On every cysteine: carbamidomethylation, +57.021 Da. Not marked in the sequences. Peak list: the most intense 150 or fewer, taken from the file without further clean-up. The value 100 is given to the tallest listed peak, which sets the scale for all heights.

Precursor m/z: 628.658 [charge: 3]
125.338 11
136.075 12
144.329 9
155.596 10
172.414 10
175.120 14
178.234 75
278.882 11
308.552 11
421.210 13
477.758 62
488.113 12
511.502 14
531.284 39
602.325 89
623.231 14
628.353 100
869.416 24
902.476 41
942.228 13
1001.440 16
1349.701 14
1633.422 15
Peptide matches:
1. YKREEYISNVAQIDR (highly likely)
Modified residues: none | Source protein: Large ribosomal subunit protein mL40 (LOC113504897, A0A7E5WSC2) | Position in protein: 127-141 | Precursor neutral mass: 1882.952 Da | Order not fixed by the main ion series: Y1-Y6, S8-V10, Q12-D14
Annotated peaks:
136.08  immonium Y
175.12  y1
531.28  y4
602.33  y5
869.42  b6
902.48  y8

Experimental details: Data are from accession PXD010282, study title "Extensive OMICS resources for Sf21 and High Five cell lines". Species in the dataset: Spodoptera frugiperda and Trichoplusia ni. Experimental condition: strain: High Five; material: cells; extract: tryptic peptides, high pH reversed-phase prefractionated; method: MaxQuant Andromeda peak list, HCD FTMS. Digestion protease: trypsin. Fragment peaks have been charge-reduced to 1+ wherever their charge could be determined.